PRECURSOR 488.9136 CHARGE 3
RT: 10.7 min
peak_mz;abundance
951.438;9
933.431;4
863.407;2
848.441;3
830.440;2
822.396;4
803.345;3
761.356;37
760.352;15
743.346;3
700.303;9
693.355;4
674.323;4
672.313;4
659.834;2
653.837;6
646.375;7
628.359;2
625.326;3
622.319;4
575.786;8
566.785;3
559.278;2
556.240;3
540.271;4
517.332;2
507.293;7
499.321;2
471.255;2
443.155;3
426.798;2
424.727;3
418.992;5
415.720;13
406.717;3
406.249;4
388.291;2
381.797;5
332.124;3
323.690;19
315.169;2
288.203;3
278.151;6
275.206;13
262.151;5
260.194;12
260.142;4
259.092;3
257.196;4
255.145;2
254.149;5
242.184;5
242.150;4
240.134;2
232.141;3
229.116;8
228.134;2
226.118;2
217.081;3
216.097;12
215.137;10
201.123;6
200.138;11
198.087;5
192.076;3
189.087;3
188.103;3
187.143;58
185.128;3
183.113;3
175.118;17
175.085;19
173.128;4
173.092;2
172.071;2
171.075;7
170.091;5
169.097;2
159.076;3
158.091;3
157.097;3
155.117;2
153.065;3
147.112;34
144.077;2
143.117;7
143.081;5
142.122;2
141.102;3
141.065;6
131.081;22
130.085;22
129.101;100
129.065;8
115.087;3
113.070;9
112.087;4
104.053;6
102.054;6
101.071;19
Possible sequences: {"(cam)-TGVAKEEADTMKK": 0.85, "anything else": 0.15}
Modified residues: carbamidomethylation on the N-terminus | Monoisotopic mass: 1463.7290 Da | Organism: Nitrospira moscoviensis | Order not shown by the fragments: none
Ion assignments: Imm-E (102.054), Imm-M (104.053), y1-H2O (129.101), y1-NH3 (130.085), a1 (131.081), y1 (147.112), b1 (159.076), a2 (188.103), b2-H2O (198.087), b2 (216.097), int GVA (228.134), y4^2+ (254.149), y2-H2O (257.196), y2 (275.206), b3 (315.169), y3 (406.249), y4 (507.293), y9^2+ (540.271), y10-H2O^2+ (566.785), y10^2+ (575.786), y5 (622.319), y11^2+ (625.326), y12^2+ (653.837), y6 (693.355), y7 (822.396), y8-H2O (933.431), y8 (951.438)

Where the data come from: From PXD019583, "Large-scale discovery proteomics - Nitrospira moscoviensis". The sample was prepared from Nitrospira moscoviensis. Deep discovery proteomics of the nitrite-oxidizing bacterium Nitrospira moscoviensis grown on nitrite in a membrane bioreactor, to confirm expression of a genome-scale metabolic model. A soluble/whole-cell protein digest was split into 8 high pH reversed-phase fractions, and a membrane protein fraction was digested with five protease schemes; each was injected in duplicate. Sample details: run type: fraction series; strain: M-1; genome: NZ_CP011801.1; material: cells; medium: NOB mineral salts medium with nitrite; setting: membrane bioreactor, steady state; extract: soluble protein fraction, high pH reversed-phase fractionated; fraction: high pH fraction 1. The protein sample was treated with trypsin for digestion. Which instrument? Q Exactive.